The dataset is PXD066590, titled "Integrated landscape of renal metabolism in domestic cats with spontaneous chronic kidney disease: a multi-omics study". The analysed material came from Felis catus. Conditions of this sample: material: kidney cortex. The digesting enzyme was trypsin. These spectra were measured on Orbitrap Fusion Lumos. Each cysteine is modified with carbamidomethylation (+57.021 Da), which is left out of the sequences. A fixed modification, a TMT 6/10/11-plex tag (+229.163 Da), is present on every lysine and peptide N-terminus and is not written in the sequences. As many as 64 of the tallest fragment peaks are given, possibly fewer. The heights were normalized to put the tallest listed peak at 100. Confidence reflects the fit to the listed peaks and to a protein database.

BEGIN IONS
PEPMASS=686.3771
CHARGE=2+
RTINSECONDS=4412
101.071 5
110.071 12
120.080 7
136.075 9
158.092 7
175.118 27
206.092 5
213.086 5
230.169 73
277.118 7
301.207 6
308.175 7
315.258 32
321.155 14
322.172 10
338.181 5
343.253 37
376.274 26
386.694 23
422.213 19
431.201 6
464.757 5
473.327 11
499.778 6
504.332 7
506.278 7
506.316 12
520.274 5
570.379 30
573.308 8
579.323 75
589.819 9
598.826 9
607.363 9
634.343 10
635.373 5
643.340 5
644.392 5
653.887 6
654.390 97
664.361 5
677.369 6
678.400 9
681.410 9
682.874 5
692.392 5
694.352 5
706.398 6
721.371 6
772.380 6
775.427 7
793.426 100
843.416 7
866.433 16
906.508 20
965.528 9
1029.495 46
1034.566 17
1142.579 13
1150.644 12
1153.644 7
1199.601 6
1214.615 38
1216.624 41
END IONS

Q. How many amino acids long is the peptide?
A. Residue count: 9.

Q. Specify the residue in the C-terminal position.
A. Arginine, symbol R.

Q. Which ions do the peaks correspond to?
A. 175.118 -> y1, 338.181 -> y2, 579.323 -> y4, 694.352 -> y5, 866.433 -> y7, 1029.495 -> y8, 343.253 -> b1, 506.316 -> b2, 607.363 -> b3, 678.400 -> b4, 793.426 -> b5, 906.508 -> b6, 1034.566 -> b7, 158.092 -> y1-NH3, 321.155 -> y2-NH3, 315.258 -> a1, 677.369 -> p-H2O^2+, 101.071 -> immonium Q, 136.075 -> immonium Y, 230.169 -> tag ion

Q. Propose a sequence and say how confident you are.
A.
1. IYTADIQYR (prob. 0.99)

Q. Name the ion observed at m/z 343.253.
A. The identity of the m/z 343.253 peak is b1: the first residue (I), charge 1+.

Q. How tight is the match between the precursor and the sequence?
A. We calculate m/z 686.3771, so the error is 0.0 ppm.